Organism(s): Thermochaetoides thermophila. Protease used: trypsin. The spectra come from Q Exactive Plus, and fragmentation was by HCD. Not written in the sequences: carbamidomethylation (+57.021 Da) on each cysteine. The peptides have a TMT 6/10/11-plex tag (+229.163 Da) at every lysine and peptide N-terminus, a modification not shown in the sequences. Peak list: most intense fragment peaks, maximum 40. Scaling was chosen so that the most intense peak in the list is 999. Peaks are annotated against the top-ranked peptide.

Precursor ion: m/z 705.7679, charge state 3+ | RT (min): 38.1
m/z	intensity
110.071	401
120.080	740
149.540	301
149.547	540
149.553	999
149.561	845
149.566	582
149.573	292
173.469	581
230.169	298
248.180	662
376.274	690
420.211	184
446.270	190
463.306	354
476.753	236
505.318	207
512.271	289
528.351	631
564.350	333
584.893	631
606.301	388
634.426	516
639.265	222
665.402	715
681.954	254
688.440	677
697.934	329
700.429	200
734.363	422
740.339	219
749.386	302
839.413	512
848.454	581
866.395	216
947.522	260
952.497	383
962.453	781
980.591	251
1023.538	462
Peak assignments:
376.27  y1
505.32  y2
749.39  y4
848.45  y5
947.52  y6
528.35  b5++
584.89  b6++
634.43  b7++
230.17  whole tag
Sequence: KLQINLVVEDEK
Estimated probability: 0.99
Calculated mass: 2114.2919 Da | Intensity explained: 23% | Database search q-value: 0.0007 | Taxon: Chaetomium thermophilum | Residues the ladder does not order: K1-N5, E9-D10